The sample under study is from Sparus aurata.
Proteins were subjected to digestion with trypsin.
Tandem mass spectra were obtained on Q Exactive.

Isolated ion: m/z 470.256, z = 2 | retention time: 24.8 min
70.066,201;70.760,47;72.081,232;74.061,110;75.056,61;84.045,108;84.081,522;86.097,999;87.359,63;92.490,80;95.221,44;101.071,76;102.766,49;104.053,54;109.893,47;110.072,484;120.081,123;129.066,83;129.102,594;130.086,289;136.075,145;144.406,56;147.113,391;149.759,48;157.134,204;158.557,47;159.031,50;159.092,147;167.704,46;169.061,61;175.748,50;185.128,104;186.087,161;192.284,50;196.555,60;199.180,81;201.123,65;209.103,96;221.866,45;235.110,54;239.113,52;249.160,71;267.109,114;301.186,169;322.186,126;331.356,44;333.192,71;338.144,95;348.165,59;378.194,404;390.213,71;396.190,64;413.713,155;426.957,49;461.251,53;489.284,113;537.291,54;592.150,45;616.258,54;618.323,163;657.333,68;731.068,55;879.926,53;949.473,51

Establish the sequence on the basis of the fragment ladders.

The precursor has m/z 470.256 and charge 2+, which gives a neutral mass of 938.497 Da.

From the C-terminus, the y series, with water plus one proton (19.018) as its origin:
y1 147.113: +128.095 = K
y2 333.192: +186.079 = W
y3 390.213: +57.021 = G
y4 489.284: +99.071 = V
y5 618.323: +129.039 = E
What remains between the final y ion and the whole peptide (MH+)? 321.18 = a gap of unknown composition

Stepping through the b ions from the N-terminus, beginning from a proton (1.007):
b2 185.128: +184.121 = tentatively A + L/I, order unknown
b3 322.186: +137.058 = H

The steps fix [184.121]HEVGWK, where a mass stands for residues that they leave open.

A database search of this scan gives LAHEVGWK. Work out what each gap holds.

184.121 Da is LA, whose residues add up to 184.121.
The whole peptide comes to 938.497 Da, against 938.497 measured.

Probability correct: 99%
Fragment assignments: 72.081 = immonium V, 84.045 = immonium E-H2O, 84.081 = immonium K-NH3, 86.097 = immonium L/I, 110.072 = immonium H, 129.102 = y1-H2O, 130.086 = y1-NH3, 147.113 = y1, 157.134 = a2, 159.092 = immonium W, 185.128 = b2, 209.103 = internal AH, 239.113 = internal HE-CO, 267.109 = internal HE, 322.186 = b3, 333.192 = y2, 338.144 = internal AHE, 378.194 = y6++, 390.213 = y3, 413.713 = y7++, 461.251 = precursor-H2O++, 489.284 = y4, 618.323 = y5